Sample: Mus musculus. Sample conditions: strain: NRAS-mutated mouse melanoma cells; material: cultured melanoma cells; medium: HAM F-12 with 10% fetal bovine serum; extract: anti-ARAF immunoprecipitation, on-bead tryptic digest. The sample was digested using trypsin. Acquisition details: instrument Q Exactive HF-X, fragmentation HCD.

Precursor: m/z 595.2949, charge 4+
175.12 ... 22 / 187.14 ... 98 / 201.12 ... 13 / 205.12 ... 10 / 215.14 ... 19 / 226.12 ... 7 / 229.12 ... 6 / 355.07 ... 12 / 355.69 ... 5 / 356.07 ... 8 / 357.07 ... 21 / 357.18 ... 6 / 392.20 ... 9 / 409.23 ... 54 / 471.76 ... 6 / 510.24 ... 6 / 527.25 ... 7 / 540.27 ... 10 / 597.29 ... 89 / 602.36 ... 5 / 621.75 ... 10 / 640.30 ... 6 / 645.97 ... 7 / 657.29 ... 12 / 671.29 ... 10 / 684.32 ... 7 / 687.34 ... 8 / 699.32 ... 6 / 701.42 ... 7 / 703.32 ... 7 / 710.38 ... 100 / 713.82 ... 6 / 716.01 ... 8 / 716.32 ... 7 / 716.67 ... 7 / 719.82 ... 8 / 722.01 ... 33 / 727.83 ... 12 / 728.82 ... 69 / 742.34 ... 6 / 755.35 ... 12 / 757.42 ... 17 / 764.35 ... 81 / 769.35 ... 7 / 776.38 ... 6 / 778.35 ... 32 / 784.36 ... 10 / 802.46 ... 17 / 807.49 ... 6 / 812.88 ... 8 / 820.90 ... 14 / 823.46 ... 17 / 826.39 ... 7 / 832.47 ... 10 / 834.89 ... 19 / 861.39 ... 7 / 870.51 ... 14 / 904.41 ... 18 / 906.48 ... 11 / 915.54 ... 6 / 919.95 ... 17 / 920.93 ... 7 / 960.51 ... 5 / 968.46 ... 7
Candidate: TIIDKSSEMGIENVILGMPHR with a potassium ion in place of a proton (+37.956 Da) (unlocalised)
Estimated confidence: fairly confident, 90%
Observed mass: 2377.150 Da
Labelled peaks: 175.12 y1, 187.14 a2, 201.12 int(ID-CO), 205.12 y3 2+, 215.14 b2, 229.12 int(ID), 355.69 y6 2+, 392.20 y3-NH3, 409.23 y3, 540.27 y4, 597.29 y5, 645.97 y17 3+, 684.32 y18 3+, 687.34 y12 2+, 710.38 y6, 719.82 b13-H2O 2+, 722.01 y19 3+, 728.82 b13 2+, 769.35 b14-H2O 2+, 778.35 b14 2+, 823.46 y7, 826.39 b15-NH3 2+, 834.89 b15 2+, 904.41 y16 2+, 919.95 b17 2+, 968.46 y17 2+